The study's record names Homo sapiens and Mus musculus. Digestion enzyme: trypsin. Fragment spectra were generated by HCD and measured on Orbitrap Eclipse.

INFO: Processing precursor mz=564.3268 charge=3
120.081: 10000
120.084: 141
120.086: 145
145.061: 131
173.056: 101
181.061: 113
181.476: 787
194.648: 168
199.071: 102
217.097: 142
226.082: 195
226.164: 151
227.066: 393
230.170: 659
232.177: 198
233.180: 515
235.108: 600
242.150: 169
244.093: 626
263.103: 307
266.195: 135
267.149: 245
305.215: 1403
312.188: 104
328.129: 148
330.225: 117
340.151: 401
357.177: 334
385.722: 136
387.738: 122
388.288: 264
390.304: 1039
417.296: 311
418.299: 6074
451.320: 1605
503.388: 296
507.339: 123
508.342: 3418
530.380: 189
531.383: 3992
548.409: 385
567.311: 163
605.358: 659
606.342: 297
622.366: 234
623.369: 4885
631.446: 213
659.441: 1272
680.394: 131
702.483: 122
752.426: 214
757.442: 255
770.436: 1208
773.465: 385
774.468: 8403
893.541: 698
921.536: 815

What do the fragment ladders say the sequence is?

The precursor, m/z 564.3268 with charge state 3+, has neutral mass 1689.959 Da.

y-ion ladder, read starting at the C-terminus, from H2O plus a proton (19.018):
y1 451.320: +432.302 = K(+304.21)
y2 508.342: +57.022 = G
y3 623.369: +115.027 = a gap consistent with D
y4 770.436: +147.067 = F
The gap from the last y ion to the whole peptide (MH+) is 920.53, which corresponds to an unresolved gap

b series, read from the N-terminus, starting from a proton (1.007):
b1 418.299: +417.292 = L/I with the terminal +304.21
b2 531.383: +113.084 = L/I
b3 659.441: +128.058 = Q
b4 774.468: +115.027 = D
b5 921.536: +147.068 = F

Together the steps give [TMTpro]-LLQDFF<gap 115.027>GK[TMTpro], with each open stretch written as its mass. Each L may be isoleucine.

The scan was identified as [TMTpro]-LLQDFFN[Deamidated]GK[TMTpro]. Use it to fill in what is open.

115.027 Da is N[Deamidated], whose residues add up to 115.027.
Calculated mass 1689.959 Da; observed 1689.959 Da.

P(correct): 99%
Peak annotations:
- 451.320: y1
- 226.164: y1^2
- 508.342: y2
- 623.369: y3
- 312.188: y3^2
- 770.436: y4
- 385.722: y4^2
- 418.299: b1
- 531.383: b2
- 659.441: b3
- 774.468: b4
- 921.536: b5
- 605.358: y3-H2O
- 606.342: y3-NH3
- 752.426: y4-H2O
- 757.442: b4-NH3
- 390.304: a1
- 503.388: a2
- 631.446: a3
- 893.541: a5
- 145.061: internal N[Deamidated]G-CO
- 173.056: internal N[Deamidated]G
- 235.108: internal DF-CO
- 242.150: internal LQ
- 244.093: internal QD
- 263.103: internal DF
- 357.177: internal LQD
- 120.081: immonium F
- 305.215: cleaved tag